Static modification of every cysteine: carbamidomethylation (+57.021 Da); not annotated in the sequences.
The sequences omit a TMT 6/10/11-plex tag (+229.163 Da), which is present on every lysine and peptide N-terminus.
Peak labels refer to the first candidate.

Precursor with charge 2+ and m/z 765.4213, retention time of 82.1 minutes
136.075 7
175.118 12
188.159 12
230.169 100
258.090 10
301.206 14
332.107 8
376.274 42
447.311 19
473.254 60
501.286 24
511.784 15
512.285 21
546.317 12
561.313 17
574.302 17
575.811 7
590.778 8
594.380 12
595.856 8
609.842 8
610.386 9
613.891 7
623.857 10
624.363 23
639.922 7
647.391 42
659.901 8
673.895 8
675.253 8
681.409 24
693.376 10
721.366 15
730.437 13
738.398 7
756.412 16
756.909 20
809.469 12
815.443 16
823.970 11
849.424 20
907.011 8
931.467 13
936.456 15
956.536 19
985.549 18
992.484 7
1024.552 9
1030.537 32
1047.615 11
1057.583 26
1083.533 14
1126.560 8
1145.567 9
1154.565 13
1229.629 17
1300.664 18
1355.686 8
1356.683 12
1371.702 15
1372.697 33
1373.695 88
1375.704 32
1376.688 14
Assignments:
ion	m/z
y1+	376.274
y2+	447.311
y3+	594.380
y4+	681.409
y5+	809.469
y6+	956.536
y7+	1057.583
y9+	1229.629
b1+	301.206
b3+	473.254
b4+	574.302
b5+	721.366
b6+	849.424
b7+	936.456
b8+	1083.533
b9+	1154.565
a5+	693.376
p-H2O++	756.412
p-NH3++	756.909
whole tag	230.169
Putative peptide: AGDTFQSFAK, 0.99
Modifications: only the fixed ones; Chemical formula: C64[13C]8H110N14[15N]2O20; Precursor error: -0.7 ppm; Share of listed intensity explained: 42%; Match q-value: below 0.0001; Species: Felis catus; Observed mass: 1528.828 Da; Residues whose order the peaks leave open: G2-D3
Likely co-fragmented peptide: GVDVSQVAWQGR, charge 2, m/z 765.92; its peaks: y1+ 175.118, b3+ 501.286, b6+ 815.443, y8+ 931.467, b8+ 985.549, y9+ 1030.537, y10+ 1145.567

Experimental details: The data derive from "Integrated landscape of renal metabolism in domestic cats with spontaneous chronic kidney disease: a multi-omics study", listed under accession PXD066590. The sample comes from Felis catus. Experimental condition: material: kidney cortex. The enzyme used for digestion was trypsin. MS used: Orbitrap Fusion Lumos.